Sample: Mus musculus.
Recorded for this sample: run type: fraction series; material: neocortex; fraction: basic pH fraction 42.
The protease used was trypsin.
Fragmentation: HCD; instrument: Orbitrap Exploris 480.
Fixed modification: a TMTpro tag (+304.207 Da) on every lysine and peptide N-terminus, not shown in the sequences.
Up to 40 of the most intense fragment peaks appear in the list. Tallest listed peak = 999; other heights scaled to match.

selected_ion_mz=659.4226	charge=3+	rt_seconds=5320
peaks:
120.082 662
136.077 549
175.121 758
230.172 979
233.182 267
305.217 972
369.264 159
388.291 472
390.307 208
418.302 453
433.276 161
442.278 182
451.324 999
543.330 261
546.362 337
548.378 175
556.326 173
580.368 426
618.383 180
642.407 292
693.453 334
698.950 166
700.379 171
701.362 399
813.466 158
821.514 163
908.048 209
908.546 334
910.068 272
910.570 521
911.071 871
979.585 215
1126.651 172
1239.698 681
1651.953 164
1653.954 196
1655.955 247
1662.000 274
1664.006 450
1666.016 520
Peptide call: LKFSAQLEK (prob. 99%)
Molecular formula: C73[13C]21H157N15[15N]6O23
Theoretical neutral mass: 1975.2288 Da
Precursor mass error: +8.7 ppm
Share of listed intensity explained: 33%
Cleavages seen: 7 of 8
Protein match: Glycogen phosphorylase, brain form (Pygb, Q8CI94)
Residues: 544-552
Neutral mass: 1975.246 Da
Explained peaks:
y1: 451.324
y2: 580.368
y3: 693.453
y4: 821.514
y6: 979.585
y7: 1126.651
b1: 418.302
b6++: 642.407
b7++: 698.950
a1: 390.307
imm. F: 120.082
cleaved tag: 305.217